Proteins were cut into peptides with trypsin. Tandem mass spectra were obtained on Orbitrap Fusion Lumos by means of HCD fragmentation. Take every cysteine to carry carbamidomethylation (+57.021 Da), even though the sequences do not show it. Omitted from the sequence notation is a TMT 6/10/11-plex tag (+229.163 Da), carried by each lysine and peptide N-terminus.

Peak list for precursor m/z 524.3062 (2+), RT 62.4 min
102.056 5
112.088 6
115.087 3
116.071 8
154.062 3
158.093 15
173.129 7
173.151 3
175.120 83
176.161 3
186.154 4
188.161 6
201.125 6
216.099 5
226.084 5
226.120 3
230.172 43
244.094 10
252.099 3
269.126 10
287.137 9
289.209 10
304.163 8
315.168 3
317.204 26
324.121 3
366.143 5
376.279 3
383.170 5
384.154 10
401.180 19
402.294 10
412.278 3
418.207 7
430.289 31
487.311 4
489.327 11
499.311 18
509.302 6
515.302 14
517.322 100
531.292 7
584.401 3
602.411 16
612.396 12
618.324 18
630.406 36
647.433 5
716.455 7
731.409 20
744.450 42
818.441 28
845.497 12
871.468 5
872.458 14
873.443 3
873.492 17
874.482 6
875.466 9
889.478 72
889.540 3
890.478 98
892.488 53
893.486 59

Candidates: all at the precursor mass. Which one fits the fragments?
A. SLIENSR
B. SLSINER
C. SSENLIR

B fits best. Matched fragment ions of the b and y series: 6 for A, 12 for B and 4 for C.

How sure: 99%
Peak annotations:
mz,ion
102.056,E immonium
112.088,R-NH3 immonium
158.093,y1-NH3
173.129,internal-LS-CO
175.120,y1
201.125,internal-LS
216.099,internal-NE-CO
226.084,internal-NE-H2O
230.172,cleaved tag
244.094,internal-NE
287.137,y2-NH3
289.209,a1
304.163,y2
315.168,internal-SIN
317.204,b1
401.180,y3-NH3
402.294,a2
412.278,b2-H2O
418.207,y3
430.289,b2
489.327,a3
499.311,b3-H2O
515.302,precursor-H2O^2
517.322,b3
531.292,y4
602.411,a4
612.396,b4-H2O
618.324,y5
630.406,b4
716.455,a5
731.409,y6
744.450,b5
845.497,a6
873.492,b6